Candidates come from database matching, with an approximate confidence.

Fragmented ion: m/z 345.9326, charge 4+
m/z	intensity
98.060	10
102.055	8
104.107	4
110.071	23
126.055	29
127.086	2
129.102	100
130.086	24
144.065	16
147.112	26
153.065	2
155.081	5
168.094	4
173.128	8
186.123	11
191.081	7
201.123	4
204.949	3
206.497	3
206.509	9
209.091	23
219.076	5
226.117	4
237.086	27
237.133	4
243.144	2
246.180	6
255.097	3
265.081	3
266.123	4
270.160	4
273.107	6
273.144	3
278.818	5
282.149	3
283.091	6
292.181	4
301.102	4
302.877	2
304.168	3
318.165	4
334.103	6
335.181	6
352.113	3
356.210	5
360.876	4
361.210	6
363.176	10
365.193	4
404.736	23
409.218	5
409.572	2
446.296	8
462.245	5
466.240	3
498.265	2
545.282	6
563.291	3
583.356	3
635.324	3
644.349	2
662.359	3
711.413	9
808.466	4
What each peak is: 147.112 (y1+) | 246.180 (y2+) | 446.296 (y4+) | 583.356 (y5+) | 292.181 (y5++) | 711.413 (y7+) | 356.210 (y7++) | 808.466 (y8+) | 404.736 (y8++) | 270.160 (y8+++) | 360.876 (y11+++) | 301.102 (b2+) | 129.102 (y1-H2O+) | 130.086 (y1-NH3+) | 283.091 (b2-H2O+) | 144.065 (a1+) | 273.107 (a2+) | 226.117 (int PGA) | 266.123 (int GAH) | 363.176 (int PGAH) | 365.193 (int GAHV) | 409.218 (int AHVT) | 462.245 (int PGAHV) | 563.291 (int PGAHVT) | 102.055 (immonium E) | 110.071 (immonium H) | 361.210 (y11+++ isotope)
Call: [Acetyl]-EESGKPGAHVTVK (strong)
Formula: C59H97N17O21
Monoisotopic mass: 1379.7045 Da
Mass error: -2.3 ppm
Explained intensity: 59%
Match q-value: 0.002
Protein match: Heterogeneous nuclear ribonucleoproteins A2/B1 (Hnrnpa2b1, O88569)
Position in protein: 100-112
Taxon: Mus musculus
Residues the ladder does not order: E1-E2, S3-K5, G7-A8, V10-T11

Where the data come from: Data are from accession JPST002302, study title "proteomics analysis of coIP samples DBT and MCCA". Sample: Mus musculus. Conditions of this sample: treatment: anti-MCCA antibody pull-down. Cleaved with trypsin. Which instrument and fragmentation? Q Exactive and HCD.